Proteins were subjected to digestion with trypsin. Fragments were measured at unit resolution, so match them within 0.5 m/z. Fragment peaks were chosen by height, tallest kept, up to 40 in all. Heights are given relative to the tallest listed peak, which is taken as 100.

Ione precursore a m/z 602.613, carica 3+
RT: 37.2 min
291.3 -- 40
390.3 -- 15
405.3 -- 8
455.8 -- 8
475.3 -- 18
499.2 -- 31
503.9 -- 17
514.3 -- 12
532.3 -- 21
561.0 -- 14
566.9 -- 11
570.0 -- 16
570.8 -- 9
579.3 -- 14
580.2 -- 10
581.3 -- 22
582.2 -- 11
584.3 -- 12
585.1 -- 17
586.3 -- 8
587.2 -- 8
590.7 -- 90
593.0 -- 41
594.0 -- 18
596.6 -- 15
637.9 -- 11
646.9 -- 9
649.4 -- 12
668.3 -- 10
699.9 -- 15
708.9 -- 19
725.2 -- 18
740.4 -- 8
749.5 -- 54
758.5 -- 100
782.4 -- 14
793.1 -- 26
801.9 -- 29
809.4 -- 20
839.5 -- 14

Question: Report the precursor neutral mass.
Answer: Applying (m/z − 1.00728) × 3 yields 1804.817 Da.

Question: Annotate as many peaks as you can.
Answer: 291.3 [y3 +SGK], 390.3 [y4 +V], 649.4 [y6 +C(+57.02)V], 809.4 [y7 +C(+57.02)], 405.3 [y7^2], 455.8 [y8^2 +T], 570.0 [y12^2], 646.9 [y14^2 +PG], 514.3 [b4], 668.3 [b6 +PG], 782.4 [b8 +GG], 839.5 [b9 +G], 499.2 [b11^2 +GT], 579.3 [b12^2 +C(+57.02)], 708.9 [b14^2 +C(+57.02)V], 758.5 [b15^2 +V], 801.9 [b16^2 +S], 699.9 [b14-18^2], 749.5 [b15-18^2], 793.1 [b16-18^2]

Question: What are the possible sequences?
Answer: LRDEPGGGGGTC(+57.02)C(+57.02)VVSGK (99%)

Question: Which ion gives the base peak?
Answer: At m/z 758.5 the ion is b15^2, which denotes the first 15 residues (LRDEPGGGGGTCCVV), charge 2+.

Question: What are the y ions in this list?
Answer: y3, y4, y6, y7, y8, y12 and y14.

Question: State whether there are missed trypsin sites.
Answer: Missed sites: 1, after R2.

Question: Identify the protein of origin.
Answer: Membrane-associated guanylate kinase, WW and PDZ domain-containing protein 3 (Magi3, Q9JK71, Rattus norvegicus), residues 48 to 65.